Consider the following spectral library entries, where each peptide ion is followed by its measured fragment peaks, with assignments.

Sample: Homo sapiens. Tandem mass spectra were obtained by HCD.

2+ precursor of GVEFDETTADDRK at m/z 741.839
120.081:12 "imm F"
129.102:100 "a2"
130.086:7 "y1-NH3"
133.043:7
136.076:10
147.113:16 "y1"
157.097:56 "b2"
175.119:22
185.165:30
213.160:12
231.113:14
235.109:5 "internal FD-CO"
245.077:13 "internal DE"
248.160:9
249.124:18 "internal EF-CO"
258.145:7 "a3"
259.108:11 "internal EF-H2O"
263.102:9 "internal FD"
272.126:5
277.119:5 "internal EF"
286.140:35 "b3"
290.147:9
303.215:30 "y2"
369.140:8
374.135:15 "internal EFD-H2O"
383.157:14
391.092:11
392.146:13 "internal EFD"
399.154:6
418.241:47 "y3"
459.221:7 "y8-H2O^2"
490.160:7
492.230:7
496.242:6
512.236:5
525.740:6 "y9^2"
533.268:14 "y4"
561.252:20
577.259:7
599.275:8 "y10^2"
600.383:6
604.306:23 "y5"
633.336:29
652.264:12
654.792:6 "y11-H2O^2"
674.336:11
678.308:12
705.354:41 "y6"
765.347:9
788.392:7 "y7-H2O"
806.402:51 "y7"
807.344:7
917.430:12 "y8-H2O"
922.378:14
935.445:42 "y8"
1003.455:9
1032.460:8 "y9-H2O"
1050.471:58 "y9"
1069.449:6
1163.489:22
1179.535:5 "y10-H2O"
1197.541:39 "y10"
1308.565:9 "y11-H2O"
1326.579:29 "y11"
Probability correct: 0.99

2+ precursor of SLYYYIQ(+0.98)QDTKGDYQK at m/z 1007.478
147.113:20 "y1"
173.129:30 "a2"
175.119:10
199.181:11
201.123:41 "b2"
211.144:10
213.160:10
258.144:9 "y2-NH3"
275.171:10 "y2"
299.140:16 "internal YY-CO"
304.114:9
319.165:15
327.133:24 "internal YY"
346.178:9 "b3-H2O"
364.186:100 "b3"
428.286:14
438.235:27 "y3"
490.199:11 "internal YYY"
499.256:16 "a4"
509.239:19 "b4-H2O"
527.251:45 "b4"
561.299:14
594.258:10
610.283:27 "y5"
662.315:14 "a5"
672.299:19 "b5-H2O"
690.311:28 "b5"
722.314:13
736.361:10
738.376:11 "y6"
744.351:16 "y12^2"
744.850:17 "y12^2 isotope"
793.348:30
803.390:12 "b6"
825.883:34 "y13^2"
839.426:36 "y7"
846.430:12
859.891:11
906.438:27
907.414:43 "y14^2"
954.450:28 "y8"
998.476:19 "prec-H2O^2"
999.465:13
1001.502:11
1009.171:16
1035.520:11
1053.508:26
1065.481:19 "y9-NH3"
1075.543:9
1082.511:34 "y9"
1136.551:11
1154.553:18
1176.557:10
1193.552:15 "y10-H2O"
1211.558:88 "y10"
1268.592:19
1277.617:16
1324.643:67 "y11"
1463.698:10
1487.707:64 "y12"
1576.707:16 "b13"
1577.723:21 "b13 isotope"
1650.765:28 "y13"
1735.816:10
Probability correct: 0.99

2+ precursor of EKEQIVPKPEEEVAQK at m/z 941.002
102.128:4
129.102:12 "y1-H2O"
147.113:6 "y1"
173.128:4
175.119:5
201.123:3
226.155:4 "internal PK"
240.134:15 "b2-H2O"
257.161:6 "y2-H2O"
258.109:6 "internal EQ"
258.145:15 "b2"
275.172:9 "y2"
346.209:17 "y3"
353.182:5 "internal EQI-H2O"
357.213:4
369.178:6 "b3-H2O"
371.193:8 "internal EQI"
387.187:8 "b3"
445.277:8 "y4"
452.223:10
470.260:5 "internal EQIV"
480.209:4
497.236:6 "b4-H2O"
515.246:8 "b4"
574.320:4 "y5"
582.329:3
596.304:4
600.335:8 "a5"
610.320:11 "b5-H2O"
611.306:5 "b5-NH3"
626.350:5
628.330:12 "b5"
681.393:5
692.363:4
699.404:8 "a6"
703.363:4 "y6"
709.388:20 "b6-H2O"
727.398:29 "b6"
747.912:4 "y13^2"
748.414:4 "y13^2 isotope"
803.853:4
809.405:11
812.433:10 "y14^2"
816.858:3
825.367:4
867.948:6 "b15^2"
876.467:5
880.441:10
918.893:12
923.484:4
929.458:26 "y8"
931.883:10
931.997:28 "prec-H2O^2"
952.548:4 "b8"
979.510:3
1008.499:11
1057.555:4 "y9"
1137.585:5 "y10-NH3"
1154.605:100 "y10"
1253.674:27 "y11"
1366.756:7 "y12"
1436.731:3 "b12"
1535.793:4 "b13"
1606.838:5 "b14"
Probability correct: 0.99

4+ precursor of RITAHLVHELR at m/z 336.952
102.055:12 "imm E"
110.072:100 "imm H"
112.087:6 "imm R-NH3"
120.081:37
129.102:41
130.087:10
136.076:12
143.118:11
147.113:18
157.134:10
159.113:16
173.128:15
175.119:26 "y1"
185.129:5
185.165:10
187.107:6
197.128:6
200.122:5 "y3-H2O^2"
214.634:10
217.134:6
223.156:5 "internal HL-CO"
232.140:5
251.150:7 "internal HL"
253.881:5
270.193:9 "b2"
275.116:7
276.150:12
276.176:5
276.679:12
277.656:21 "y4^2"
288.203:27 "y2"
290.172:19 "b5^2"
297.160:6
300.855:14
301.843:16 "y7^3"
306.112:18
306.608:11
310.187:10 "b8^3"
318.191:16
331.210:6
332.449:10 "prec-H2O^4"
346.713:13 "b6^2"
353.232:7 "b3-H2O"
365.192:6
371.240:11 "b3"
379.210:5
383.732:9 "y6^2"
413.719:20
414.284:13 "a4"
417.246:33 "y3"
428.262:20
430.307:7
439.266:6
442.277:23 "b4"
452.262:11 "y7^2"
474.304:16
486.339:13
554.305:17 "y4"
558.399:6
579.336:10 "b5"
653.372:13 "y5"
729.374:6
766.456:6 "y6"
791.488:5 "b7"
Probability correct: 0.99